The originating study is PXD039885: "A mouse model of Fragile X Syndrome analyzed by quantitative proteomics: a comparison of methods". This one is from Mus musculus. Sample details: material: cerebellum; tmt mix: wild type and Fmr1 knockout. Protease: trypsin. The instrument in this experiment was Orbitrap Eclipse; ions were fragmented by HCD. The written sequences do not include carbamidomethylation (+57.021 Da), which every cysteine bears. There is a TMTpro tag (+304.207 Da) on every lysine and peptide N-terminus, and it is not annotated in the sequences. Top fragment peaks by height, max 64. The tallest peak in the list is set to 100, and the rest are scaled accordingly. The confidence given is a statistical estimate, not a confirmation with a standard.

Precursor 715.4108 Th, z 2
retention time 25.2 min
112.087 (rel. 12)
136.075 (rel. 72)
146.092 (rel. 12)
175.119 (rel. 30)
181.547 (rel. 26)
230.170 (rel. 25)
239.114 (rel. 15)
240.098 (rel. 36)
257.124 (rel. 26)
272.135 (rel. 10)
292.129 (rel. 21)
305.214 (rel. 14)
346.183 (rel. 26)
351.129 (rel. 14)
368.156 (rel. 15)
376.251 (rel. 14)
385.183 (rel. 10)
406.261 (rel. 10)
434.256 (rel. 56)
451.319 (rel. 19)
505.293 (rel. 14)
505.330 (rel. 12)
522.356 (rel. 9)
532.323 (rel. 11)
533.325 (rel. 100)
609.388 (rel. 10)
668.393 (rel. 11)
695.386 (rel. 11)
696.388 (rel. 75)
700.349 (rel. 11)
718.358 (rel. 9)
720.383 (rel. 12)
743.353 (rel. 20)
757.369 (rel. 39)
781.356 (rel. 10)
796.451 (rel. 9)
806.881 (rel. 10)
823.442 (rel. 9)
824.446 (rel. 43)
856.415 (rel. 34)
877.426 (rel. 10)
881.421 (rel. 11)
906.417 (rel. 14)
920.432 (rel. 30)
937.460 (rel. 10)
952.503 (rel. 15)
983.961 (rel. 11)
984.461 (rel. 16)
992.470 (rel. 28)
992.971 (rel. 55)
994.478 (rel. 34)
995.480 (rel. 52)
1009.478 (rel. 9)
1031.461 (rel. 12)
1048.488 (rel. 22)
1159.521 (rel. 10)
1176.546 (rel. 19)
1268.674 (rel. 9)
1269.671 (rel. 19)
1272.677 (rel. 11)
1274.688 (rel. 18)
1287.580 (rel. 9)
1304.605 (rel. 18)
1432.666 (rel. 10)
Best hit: AESQTSAK
Reliability: probable, 90%
Modified residues: only the fixed ones
Formula: C48[13C]14H106N12[15N]4O21
Precursor mass error: +0.1 ppm
Intensity explained: 8%
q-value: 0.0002
Protein match: G protein-regulated inducer of neurite outgrowth 1 (Gprin1, Q3UNH4)
Protein's organism: Mus musculus
Neutral mass: 1428.807 Da
Explained peaks:
whole tag 305.214
b1 376.251
y1 451.319
b2 505.293
y2-NH3 505.330
y2 522.356
y3 609.388
b4 720.383